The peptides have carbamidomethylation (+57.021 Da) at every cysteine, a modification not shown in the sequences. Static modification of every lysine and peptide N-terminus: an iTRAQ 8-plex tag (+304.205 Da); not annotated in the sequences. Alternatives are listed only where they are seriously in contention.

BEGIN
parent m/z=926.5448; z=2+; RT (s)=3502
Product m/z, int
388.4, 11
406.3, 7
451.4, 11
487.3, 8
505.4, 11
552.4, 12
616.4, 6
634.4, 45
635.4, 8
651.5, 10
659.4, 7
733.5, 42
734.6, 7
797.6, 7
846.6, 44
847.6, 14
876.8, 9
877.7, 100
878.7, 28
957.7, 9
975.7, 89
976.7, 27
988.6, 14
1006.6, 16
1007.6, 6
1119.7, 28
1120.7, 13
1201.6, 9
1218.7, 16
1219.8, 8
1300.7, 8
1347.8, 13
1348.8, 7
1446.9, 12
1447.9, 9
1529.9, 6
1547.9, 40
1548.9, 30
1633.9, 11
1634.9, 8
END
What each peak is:
y1+ +K: 451.4
y2+ +T: 552.4
y3+ +V: 651.5
y5+ +PE: 877.7
y6+ +E: 1006.6
y7+ +L: 1119.7
y8+ +V: 1218.7
y9+ +E: 1347.8
y10+ +V: 1446.9
b1+ +T: 406.3
b2+ +V: 505.4
b3+ +E: 634.4
b4+ +V: 733.5
b5+ +L: 846.6
b6+ +E: 975.7
b8+ +PE: 1201.6
b9+ +V: 1300.7
y6-H2O+: 988.6
b2-H2O+: 487.3
b3-H2O+: 616.4
b6-H2O+: 957.7
b3+ 13C: 635.4
b4+ 13C: 734.6
b5+ 13C: 847.6
y5+ 13C: 878.7
b6+ 13C: 976.7
y6+ 13C: 1007.6
y7+ 13C: 1120.7
y8+ 13C: 1219.8
y9+ 13C: 1348.8
y10+ 13C: 1447.9
Best candidate: TVEVLEPEVTK
Assignment confidence: 99%
Bond coverage: 9 of 10
Observed mass: 1851.075 Da
Residues the ladder does not order: P7-E8

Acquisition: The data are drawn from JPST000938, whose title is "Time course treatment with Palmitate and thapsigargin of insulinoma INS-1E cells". Source organism: Rattus rattus. The sample: material: INS-1E insulinoma cells; strain: INS-1E. Digest: trypsin. Peptides were fragmented with CID and the spectra were recorded on LTQ Orbitrap Velos. Fragments were measured at unit resolution, so match them within 0.5 m/z.